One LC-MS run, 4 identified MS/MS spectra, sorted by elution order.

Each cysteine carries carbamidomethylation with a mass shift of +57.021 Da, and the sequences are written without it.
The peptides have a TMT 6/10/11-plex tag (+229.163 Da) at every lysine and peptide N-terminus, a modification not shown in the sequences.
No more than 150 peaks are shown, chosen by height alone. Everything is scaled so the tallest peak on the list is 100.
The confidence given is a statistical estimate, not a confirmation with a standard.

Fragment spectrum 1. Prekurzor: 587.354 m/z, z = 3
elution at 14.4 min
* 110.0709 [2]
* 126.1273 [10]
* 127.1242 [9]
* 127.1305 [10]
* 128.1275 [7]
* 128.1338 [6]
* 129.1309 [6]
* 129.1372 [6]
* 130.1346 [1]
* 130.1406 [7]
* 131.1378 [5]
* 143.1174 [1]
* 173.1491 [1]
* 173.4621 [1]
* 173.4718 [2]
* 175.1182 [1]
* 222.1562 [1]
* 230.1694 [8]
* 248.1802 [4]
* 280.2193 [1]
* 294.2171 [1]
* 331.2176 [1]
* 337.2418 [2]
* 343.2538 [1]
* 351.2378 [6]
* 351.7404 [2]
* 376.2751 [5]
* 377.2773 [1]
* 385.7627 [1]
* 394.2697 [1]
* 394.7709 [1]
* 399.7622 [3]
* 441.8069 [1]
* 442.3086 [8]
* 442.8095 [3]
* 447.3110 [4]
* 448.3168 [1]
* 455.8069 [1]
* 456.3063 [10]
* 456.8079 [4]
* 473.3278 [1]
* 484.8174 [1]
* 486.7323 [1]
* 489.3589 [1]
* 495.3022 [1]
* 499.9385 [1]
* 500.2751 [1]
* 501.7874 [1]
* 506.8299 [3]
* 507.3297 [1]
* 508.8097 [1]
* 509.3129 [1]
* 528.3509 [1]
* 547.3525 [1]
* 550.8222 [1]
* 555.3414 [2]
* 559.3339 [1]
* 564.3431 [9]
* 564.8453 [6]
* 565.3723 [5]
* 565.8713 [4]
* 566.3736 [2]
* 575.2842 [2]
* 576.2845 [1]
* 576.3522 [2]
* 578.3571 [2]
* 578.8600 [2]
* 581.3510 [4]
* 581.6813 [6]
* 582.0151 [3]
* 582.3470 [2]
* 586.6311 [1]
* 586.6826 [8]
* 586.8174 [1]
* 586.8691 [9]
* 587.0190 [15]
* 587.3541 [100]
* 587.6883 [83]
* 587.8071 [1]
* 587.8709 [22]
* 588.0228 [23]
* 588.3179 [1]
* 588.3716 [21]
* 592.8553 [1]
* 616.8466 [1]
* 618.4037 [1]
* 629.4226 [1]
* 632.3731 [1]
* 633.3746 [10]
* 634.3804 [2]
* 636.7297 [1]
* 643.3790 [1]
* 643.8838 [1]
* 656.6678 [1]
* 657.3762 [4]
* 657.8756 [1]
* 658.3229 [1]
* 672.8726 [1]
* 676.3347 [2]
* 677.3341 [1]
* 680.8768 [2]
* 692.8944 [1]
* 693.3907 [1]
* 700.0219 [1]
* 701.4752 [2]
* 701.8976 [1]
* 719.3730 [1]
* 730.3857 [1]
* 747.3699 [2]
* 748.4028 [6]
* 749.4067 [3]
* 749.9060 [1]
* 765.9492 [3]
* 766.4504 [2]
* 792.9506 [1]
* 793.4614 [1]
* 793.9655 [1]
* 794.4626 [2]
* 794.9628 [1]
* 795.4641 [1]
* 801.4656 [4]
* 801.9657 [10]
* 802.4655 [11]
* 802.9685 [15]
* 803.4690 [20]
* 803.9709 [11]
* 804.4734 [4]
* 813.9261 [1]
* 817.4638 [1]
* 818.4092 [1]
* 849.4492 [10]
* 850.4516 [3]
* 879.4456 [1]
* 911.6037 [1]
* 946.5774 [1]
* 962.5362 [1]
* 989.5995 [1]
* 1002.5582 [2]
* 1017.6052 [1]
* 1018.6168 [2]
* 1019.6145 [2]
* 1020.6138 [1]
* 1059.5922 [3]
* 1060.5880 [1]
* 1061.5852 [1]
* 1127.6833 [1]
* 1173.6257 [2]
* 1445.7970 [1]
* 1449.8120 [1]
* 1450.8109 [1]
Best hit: KNPLTDGEAK - almost certain, 99%
Stretches of unproven order: none
Explained peaks:
ion	m/z
y1+	376.2751
y2+	447.3110
y3+	576.3522
y4+	633.3746
y5+	748.4028
y6+	849.4492
y7+	962.5362
y8+	1059.5922
y9+	1173.6257
b1++	294.2171
b2+	701.4752
b2++	351.2378
b3++	399.7622
b4+	911.6037
b4++	456.3063
b5++	506.8299
b6+	1127.6833
b6++	564.3431
b7++	592.8553
b8++	657.3762
b9++	692.8944
y5-H2O+	730.3857
b6-H2O++	555.3414
p-H2O+++	581.3510
p-NH3+++	581.6813
p+++	587.3541
whole tag	230.1694
tag reporter	126.1273
tag reporter	127.1242
tag reporter	127.1305
tag reporter	128.1275
tag reporter	128.1338
tag reporter	129.1309
tag reporter	129.1372
tag reporter	130.1346
tag reporter	130.1406
tag reporter	131.1378
b2++ iso1	351.7404
y1+ iso1	377.2773
y2+ iso1	448.3168
b4++ iso1	456.8079
b5++ iso1	507.3297
b6++ iso1	564.8453
p-NH3+++ iso1	582.0151
p-NH3+++ iso2	582.3470
p+++ iso1	587.6883
p+++ iso2	588.0228
y4+ iso1	634.3804
b8++ iso1	657.8756
b9++ iso1	693.3907
y5+ iso1	749.4067
y6+ iso1	850.4516
y8+ iso1	1060.5880
y8+ iso2	1061.5852

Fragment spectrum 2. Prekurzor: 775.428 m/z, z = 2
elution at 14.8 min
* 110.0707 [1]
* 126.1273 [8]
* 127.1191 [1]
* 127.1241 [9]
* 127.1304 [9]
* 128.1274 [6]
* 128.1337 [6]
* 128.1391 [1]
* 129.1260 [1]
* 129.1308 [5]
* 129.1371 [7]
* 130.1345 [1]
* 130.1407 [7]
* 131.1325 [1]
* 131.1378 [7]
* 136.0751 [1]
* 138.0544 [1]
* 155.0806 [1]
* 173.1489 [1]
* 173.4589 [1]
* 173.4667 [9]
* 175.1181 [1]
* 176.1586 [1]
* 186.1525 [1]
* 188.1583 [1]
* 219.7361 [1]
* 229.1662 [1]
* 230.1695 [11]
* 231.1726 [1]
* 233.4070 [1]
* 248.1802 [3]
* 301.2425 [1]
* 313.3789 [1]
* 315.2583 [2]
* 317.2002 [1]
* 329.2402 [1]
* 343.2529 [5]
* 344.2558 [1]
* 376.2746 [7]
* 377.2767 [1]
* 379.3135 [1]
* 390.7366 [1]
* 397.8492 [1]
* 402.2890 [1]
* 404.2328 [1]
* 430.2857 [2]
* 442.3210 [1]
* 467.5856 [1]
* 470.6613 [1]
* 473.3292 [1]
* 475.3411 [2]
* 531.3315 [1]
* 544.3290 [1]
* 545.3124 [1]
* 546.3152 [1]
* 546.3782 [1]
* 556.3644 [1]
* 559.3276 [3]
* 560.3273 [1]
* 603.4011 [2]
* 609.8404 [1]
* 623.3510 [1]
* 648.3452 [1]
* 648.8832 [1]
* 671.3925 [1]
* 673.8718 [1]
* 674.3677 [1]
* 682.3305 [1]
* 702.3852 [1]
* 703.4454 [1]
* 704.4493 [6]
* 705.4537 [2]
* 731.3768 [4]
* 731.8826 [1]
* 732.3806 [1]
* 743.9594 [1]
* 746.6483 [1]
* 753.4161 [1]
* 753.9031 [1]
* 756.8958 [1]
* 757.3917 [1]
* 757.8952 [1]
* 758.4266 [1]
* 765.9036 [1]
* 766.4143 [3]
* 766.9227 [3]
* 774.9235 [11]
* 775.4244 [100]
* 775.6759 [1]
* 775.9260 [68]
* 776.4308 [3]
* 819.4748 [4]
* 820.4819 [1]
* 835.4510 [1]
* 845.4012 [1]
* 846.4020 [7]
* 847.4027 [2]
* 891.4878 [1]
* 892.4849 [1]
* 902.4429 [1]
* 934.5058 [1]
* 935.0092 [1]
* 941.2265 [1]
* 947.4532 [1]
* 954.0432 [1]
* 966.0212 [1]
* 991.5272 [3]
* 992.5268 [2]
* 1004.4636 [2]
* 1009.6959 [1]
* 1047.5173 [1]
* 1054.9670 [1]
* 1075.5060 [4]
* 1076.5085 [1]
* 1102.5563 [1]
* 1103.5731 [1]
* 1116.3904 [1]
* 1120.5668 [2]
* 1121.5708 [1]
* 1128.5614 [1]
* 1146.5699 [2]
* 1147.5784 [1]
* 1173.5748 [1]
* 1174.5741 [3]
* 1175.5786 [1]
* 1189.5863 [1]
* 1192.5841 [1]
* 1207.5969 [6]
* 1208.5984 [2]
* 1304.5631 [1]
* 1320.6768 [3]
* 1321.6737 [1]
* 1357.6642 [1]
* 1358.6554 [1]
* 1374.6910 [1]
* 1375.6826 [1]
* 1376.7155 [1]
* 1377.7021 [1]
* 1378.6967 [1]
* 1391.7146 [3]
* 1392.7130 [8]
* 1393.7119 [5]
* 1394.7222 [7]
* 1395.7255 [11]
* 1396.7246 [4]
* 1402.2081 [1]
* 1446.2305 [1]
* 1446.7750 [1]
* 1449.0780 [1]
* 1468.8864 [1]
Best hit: LSEGDDTGAVK - almost certain, 99%
Stretches of unproven order: none
Explained peaks:
ion	m/z
y1+	376.2746
y2+	475.3411
y3+	546.3782
y4+	603.4011
y5+	704.4493
y6+	819.4748
y7+	934.5058
y8+	991.5272
y9+	1120.5668
y10+	1207.5969
b1+	343.2529
b2+	430.2857
b3+	559.3276
b5+	731.3768
b6+	846.4020
b7+	947.4532
b8+	1004.4636
b9+	1075.5060
b10+	1174.5741
y9-H2O+	1102.5563
y10-H2O+	1189.5863
a1+	315.2583
a2+	402.2890
a3+	531.3315
a9+	1047.5173
p-H2O++	766.4143
p++	775.4244
whole tag	230.1695
tag reporter	126.1273
tag reporter	127.1191
tag reporter	127.1241
tag reporter	127.1304
tag reporter	128.1274
tag reporter	128.1337
tag reporter	128.1391
tag reporter	129.1260
tag reporter	129.1308
tag reporter	129.1371
tag reporter	130.1345
tag reporter	130.1407
tag reporter	131.1325
tag reporter	131.1378
whole tag iso1	231.1726
b1+ iso1	344.2558
y1+ iso1	377.2767
b3+ iso1	560.3273
y5+ iso1	705.4537
b5+ iso1	732.3806
p-H2O++ iso1	766.9227
p++ iso1	775.9260
p++ iso2	776.4308
y6+ iso1	820.4819
b6+ iso1	847.4027
y8+ iso1	992.5268
b9+ iso1	1076.5085
y9+ iso1	1121.5708
b10+ iso1	1175.5786
y10+ iso1	1208.5984

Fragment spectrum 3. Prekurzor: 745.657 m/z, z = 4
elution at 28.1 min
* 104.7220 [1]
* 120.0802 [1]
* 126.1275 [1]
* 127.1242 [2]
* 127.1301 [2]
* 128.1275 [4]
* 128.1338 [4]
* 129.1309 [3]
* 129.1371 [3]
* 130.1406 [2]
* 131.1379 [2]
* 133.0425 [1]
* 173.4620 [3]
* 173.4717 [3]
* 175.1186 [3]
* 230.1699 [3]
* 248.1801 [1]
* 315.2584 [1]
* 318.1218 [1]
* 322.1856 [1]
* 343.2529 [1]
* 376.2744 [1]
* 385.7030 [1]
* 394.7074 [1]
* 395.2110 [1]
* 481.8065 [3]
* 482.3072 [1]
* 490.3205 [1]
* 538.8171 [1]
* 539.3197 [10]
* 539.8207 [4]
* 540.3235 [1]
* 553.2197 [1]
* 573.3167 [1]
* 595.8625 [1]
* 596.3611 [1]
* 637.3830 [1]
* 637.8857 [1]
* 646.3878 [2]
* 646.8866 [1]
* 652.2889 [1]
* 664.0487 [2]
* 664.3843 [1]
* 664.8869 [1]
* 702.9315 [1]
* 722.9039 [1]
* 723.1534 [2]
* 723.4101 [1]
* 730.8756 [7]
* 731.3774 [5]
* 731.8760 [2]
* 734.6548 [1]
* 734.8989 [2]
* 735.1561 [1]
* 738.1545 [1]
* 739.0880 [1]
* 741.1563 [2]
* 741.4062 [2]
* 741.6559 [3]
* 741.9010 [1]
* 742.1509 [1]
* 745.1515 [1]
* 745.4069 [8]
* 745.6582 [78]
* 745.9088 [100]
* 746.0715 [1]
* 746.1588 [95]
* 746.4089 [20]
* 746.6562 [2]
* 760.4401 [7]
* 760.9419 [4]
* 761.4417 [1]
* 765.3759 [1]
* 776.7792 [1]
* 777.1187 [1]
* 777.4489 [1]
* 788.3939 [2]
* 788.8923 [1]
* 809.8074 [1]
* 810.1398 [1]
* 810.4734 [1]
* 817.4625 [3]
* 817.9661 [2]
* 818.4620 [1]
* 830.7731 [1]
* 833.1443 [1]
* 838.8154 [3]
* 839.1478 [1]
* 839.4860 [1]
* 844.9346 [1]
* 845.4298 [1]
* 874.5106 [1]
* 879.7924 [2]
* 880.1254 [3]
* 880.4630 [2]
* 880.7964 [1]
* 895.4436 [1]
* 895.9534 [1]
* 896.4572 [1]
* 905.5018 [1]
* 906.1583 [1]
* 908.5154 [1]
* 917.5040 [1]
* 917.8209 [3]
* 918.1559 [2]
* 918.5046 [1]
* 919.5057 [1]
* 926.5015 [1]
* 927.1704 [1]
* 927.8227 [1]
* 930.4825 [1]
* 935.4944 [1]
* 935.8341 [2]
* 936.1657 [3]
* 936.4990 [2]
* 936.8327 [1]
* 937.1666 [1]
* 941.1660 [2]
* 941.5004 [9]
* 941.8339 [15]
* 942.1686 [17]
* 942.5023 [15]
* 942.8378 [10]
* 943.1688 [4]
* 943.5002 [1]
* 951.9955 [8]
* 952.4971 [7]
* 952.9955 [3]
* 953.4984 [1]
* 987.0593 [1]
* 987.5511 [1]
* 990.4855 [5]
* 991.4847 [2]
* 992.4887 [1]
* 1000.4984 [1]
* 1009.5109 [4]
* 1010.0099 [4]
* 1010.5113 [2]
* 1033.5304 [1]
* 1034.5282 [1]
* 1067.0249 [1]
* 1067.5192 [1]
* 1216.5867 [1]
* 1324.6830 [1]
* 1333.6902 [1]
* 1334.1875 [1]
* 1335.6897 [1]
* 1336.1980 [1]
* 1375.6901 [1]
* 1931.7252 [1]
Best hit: IFKDDLTLDNLSRPQLVSMCR - almost certain, 99%
Stretches of unproven order: L11-R13, P14-Q15, M19-C20
Explained peaks:
ion	m/z
y1+	175.1186
y4+	553.2197
y5+	652.2889
y6+	765.3759
y8+	990.4855
y12++	730.8756
y13++	788.3939
y14++	844.9346
y15++	895.4436
y16++	951.9955
y17++	1009.5109
y18++	1067.0249
y19+++	830.7731
y20+++	879.7924
b1+	343.2529
b2+	490.3205
b4++	481.8065
b5++	539.3197
b6++	595.8625
b7++	646.3878
b8++	702.9315
b9++	760.4401
b10++	817.4625
b13+++	664.0487
b15+++	739.0880
b16+++	776.7792
b17+++	809.8074
b18+++	838.8154
b20+++	935.8341
y2-NH3+	318.1218
y10-NH3+	1216.5867
y17-H2O++	1000.4984
b7-H2O++	637.3830
b12-H2O++	908.5154
b13-NH3++	987.0593
a1+	315.2584
p-H2O++++	741.1563
p-NH3++++	741.4062
p++++	745.6582
imm(F)	120.0802
imm(C(cam))	133.0425
whole tag	230.1699
tag reporter	126.1275
tag reporter	127.1242
tag reporter	127.1301
tag reporter	128.1275
tag reporter	128.1338
tag reporter	129.1309
tag reporter	129.1371
tag reporter	130.1406
tag reporter	131.1379
b4++ iso1	482.3072
b5++ iso1	539.8207
b5++ iso2	540.3235
b6++ iso1	596.3611
b7-H2O++ iso1	637.8857
b7++ iso1	646.8866
b13+++ iso1	664.3843
y12++ iso1	731.3774
y12++ iso2	731.8760
p-NH3++++ iso1	741.6559
p-NH3++++ iso2	741.9010
p-NH3++++ iso3	742.1509
p++++ iso1	745.9088
p++++ iso2	746.1588
p++++ iso3	746.4089
b9++ iso1	760.9419
b9++ iso2	761.4417
b16+++ iso1	777.1187
b16+++ iso2	777.4489
y13++ iso1	788.8923
b17+++ iso1	810.1398
b17+++ iso2	810.4734
b10++ iso1	817.9661
b10++ iso2	818.4620
b18+++ iso1	839.1478
b18+++ iso2	839.4860
y14++ iso1	845.4298
y20+++ iso1	880.1254
y20+++ iso2	880.4630
y20+++ iso3	880.7964
y15++ iso1	895.9534
y15++ iso2	896.4572
b20+++ iso1	936.1657
b20+++ iso2	936.4990
b20+++ iso3	936.8327
y16++ iso1	952.4971
y16++ iso2	952.9955
y16++ iso3	953.4984
y8+ iso1	991.4847
y8+ iso2	992.4887
y17++ iso1	1010.0099
y17++ iso2	1010.5113
y18++ iso1	1067.5192

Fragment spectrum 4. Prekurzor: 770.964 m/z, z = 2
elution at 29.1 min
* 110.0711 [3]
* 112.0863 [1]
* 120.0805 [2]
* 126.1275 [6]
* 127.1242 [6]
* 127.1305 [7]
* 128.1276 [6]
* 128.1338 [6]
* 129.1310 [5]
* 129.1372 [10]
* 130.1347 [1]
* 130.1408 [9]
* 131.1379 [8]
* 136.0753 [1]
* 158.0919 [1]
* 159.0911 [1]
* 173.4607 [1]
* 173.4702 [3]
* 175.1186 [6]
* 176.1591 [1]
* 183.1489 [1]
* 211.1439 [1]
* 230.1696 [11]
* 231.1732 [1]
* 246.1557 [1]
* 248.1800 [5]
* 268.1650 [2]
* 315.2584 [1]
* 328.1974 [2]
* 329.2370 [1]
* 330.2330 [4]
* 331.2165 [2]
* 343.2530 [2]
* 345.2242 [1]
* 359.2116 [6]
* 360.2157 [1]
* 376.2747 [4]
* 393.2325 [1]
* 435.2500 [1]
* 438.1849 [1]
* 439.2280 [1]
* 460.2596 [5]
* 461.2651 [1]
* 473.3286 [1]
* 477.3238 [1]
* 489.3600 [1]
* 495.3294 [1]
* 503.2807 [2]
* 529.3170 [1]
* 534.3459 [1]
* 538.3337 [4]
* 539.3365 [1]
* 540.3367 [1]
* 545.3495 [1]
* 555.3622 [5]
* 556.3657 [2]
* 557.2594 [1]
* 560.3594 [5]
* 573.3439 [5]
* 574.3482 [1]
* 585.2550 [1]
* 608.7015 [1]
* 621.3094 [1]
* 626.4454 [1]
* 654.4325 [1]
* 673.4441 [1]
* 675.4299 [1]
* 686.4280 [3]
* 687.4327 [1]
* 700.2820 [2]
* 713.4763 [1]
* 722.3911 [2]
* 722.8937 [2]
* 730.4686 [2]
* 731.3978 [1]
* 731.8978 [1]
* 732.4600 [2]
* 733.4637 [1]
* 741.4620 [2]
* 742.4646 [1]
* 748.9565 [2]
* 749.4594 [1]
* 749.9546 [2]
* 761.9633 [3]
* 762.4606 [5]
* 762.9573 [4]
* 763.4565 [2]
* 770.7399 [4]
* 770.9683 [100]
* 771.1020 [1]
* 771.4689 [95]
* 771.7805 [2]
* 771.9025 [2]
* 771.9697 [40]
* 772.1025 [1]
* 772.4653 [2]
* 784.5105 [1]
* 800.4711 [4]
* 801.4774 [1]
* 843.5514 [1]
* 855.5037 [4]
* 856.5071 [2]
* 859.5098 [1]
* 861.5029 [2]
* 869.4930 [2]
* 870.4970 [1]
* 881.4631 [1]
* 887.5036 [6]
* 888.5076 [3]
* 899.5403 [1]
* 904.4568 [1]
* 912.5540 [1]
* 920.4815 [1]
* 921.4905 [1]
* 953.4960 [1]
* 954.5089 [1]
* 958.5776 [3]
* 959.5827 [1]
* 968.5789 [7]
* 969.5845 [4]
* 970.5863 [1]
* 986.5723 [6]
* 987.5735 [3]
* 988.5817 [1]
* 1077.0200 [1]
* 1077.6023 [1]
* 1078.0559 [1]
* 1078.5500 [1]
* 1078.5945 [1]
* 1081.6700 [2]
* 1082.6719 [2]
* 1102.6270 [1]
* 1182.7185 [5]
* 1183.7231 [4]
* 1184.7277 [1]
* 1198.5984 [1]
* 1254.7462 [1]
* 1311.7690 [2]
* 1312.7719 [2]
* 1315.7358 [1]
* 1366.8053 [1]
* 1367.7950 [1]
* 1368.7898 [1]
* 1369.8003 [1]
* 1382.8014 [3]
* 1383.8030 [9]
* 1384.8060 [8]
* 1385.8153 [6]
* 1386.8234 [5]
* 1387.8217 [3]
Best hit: ETILNSVPLGLR - almost certain, 99%
Stretches of unproven order: P8-L9, G10-L11
Explained peaks:
ion	m/z
y1+	175.1186
y3+	345.2242
y5+	555.3622
y6+	654.4325
y7+	741.4620
y8+	855.5037
y9+	968.5789
y10+	1081.6700
y11+	1182.7185
b1+	359.2116
b2+	460.2596
b3+	573.3439
b4+	686.4280
b5+	800.4711
b6+	887.5036
b7+	986.5723
b11+	1366.8053
y1-NH3+	158.0919
y3-NH3+	328.1974
y5-NH3+	538.3337
b6-H2O+	869.4930
a1+	331.2165
a3+	545.3495
a6+	859.5098
a7+	958.5776
p-H2O++	761.9633
p++	770.9683
internal PL-CO	183.1489
internal PL	211.1439
internal PLG	268.1650
imm(R-NH3)	112.0863
whole tag	230.1696
tag reporter	126.1275
tag reporter	127.1242
tag reporter	127.1305
tag reporter	128.1276
tag reporter	128.1338
tag reporter	129.1310
tag reporter	129.1372
tag reporter	130.1347
tag reporter	130.1408
tag reporter	131.1379
whole tag iso1	231.1732
b1+ iso1	360.2157
b2+ iso1	461.2651
y5-NH3+ iso1	539.3365
y5-NH3+ iso2	540.3367
y5+ iso1	556.3657
b3+ iso1	574.3482
b4+ iso1	687.4327
y7+ iso1	742.4646
p-H2O++ iso1	762.4606
p-H2O++ iso2	762.9573
p-H2O++ iso3	763.4565
p++ iso1	771.4689
p++ iso2	771.9697
p++ iso3	772.4653
b5+ iso1	801.4774
y8+ iso1	856.5071
b6-H2O+ iso1	870.4970
b6+ iso1	888.5076
a7+ iso1	959.5827
y9+ iso1	969.5845
y9+ iso2	970.5863
b7+ iso1	987.5735
b7+ iso2	988.5817
y10+ iso1	1082.6719
y11+ iso1	1183.7231
y11+ iso2	1184.7277
Probable co-eluting peptide: LIGLSANTLDSHEGWIK, 3+, precursor 771.44. Ions: y1+ 376.2747, y2+ 489.3600, b4+ 626.4454, b5+ 713.4763, y4+ 732.4600, b6+ 784.5105, y5+ 861.5029

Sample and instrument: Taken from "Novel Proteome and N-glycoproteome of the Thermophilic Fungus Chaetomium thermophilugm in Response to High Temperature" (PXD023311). Organism of origin: Thermochaetoides thermophila. Sample conditions: strain: CGMCC 3.17990; material: mycelium; medium: CCM medium; time: 3 days growth; temperature: 30, 50 and 55 °C mixed in one TMT set; fraction: 4. Peptides were generated by digestion with trypsin. Fragmentation: HCD; instrument: Q Exactive Plus.